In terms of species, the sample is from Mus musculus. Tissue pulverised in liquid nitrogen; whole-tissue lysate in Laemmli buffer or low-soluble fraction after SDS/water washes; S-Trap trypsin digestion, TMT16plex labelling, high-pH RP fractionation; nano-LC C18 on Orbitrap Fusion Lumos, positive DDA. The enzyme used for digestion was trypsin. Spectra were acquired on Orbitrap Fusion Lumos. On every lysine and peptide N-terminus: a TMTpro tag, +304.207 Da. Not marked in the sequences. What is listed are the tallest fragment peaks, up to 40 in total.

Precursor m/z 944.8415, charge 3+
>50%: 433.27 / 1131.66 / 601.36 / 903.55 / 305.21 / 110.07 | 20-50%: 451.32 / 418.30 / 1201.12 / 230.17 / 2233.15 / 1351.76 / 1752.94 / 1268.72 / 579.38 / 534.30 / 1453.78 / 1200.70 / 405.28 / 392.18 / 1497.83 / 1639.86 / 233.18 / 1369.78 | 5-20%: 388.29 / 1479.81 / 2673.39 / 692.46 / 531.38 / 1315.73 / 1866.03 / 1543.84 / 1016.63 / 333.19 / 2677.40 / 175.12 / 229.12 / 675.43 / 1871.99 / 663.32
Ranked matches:
* QPAPFSDEIEVDFSKPYVR (high)
Modifications: only the fixed ones
Formula: C118[13C]14H200N26[15N]4O38
Calculated mass: 2831.4991 Da
Cleavages seen: 7 of 18
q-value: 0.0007
Species: Mus musculus
Measured neutral mass: 2831.503 Da
Order taken from the database: P2-A3, P4-I9, E10-V11, F13-K15, P16-V18
Peak annotations: 175.12 y1, 305.21 intact tag, 405.28 a1, 433.27 b1, 534.30 y4, 601.36 b3, 1200.70 y7, 1315.73 y8, 1543.84 y10